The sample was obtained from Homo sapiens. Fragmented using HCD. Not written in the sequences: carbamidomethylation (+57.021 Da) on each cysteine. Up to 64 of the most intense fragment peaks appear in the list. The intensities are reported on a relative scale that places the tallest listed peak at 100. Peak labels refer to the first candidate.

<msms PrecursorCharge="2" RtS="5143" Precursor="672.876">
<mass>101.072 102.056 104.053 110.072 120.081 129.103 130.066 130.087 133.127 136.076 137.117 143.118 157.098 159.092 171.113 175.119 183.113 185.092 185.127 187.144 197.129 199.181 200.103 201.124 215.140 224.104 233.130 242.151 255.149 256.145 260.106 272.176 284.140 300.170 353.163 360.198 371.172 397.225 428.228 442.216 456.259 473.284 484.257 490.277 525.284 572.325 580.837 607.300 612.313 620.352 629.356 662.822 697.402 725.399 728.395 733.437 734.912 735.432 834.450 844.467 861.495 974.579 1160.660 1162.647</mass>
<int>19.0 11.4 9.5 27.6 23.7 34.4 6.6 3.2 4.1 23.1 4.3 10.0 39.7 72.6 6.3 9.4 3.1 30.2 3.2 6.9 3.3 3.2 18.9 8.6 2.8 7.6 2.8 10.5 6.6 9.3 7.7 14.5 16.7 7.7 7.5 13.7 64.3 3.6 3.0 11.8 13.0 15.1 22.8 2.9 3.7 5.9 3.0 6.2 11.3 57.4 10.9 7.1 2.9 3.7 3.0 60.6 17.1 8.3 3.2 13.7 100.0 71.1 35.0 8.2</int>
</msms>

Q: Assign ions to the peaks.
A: 175.119 -> y1; 360.198 -> y3; 473.284 -> y4; 620.352 -> y5; 733.437 -> y6; 861.495 -> y7; 974.579 -> y8; 1160.660 -> y9; 580.837 -> y9 2+; 629.356 -> y10 2+; 185.092 -> b2; 371.172 -> b3; 484.257 -> b4; 612.313 -> b5; 725.399 -> b6; 456.259 -> y4-NH3; 844.467 -> y7-NH3; 572.325 -> y9-NH3 2+; 353.163 -> b3-H2O; 157.098 -> a2; 697.402 -> a6; 242.151 -> internal LQ; 256.145 -> internal PW-CO; 272.176 -> internal WL-CO; 284.140 -> internal PW; 300.170 -> internal WL; 397.225 -> internal PWL; 428.228 -> internal WLQ; 525.284 -> internal PWLQ; 101.072 -> imm. Q; 120.081 -> imm. F; 159.092 -> imm. W

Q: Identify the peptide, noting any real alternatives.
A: SPWLQLFINAR
Reliability: firm
Lower-ranked matches: none

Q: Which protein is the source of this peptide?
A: Phosphoribosylformylglycinamidine synthase (PFAS, O15067), residues 1320 to 1330.

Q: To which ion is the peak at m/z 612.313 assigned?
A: m/z 612.313: b5, the first 5 residues (SPWLQ), charge 1+.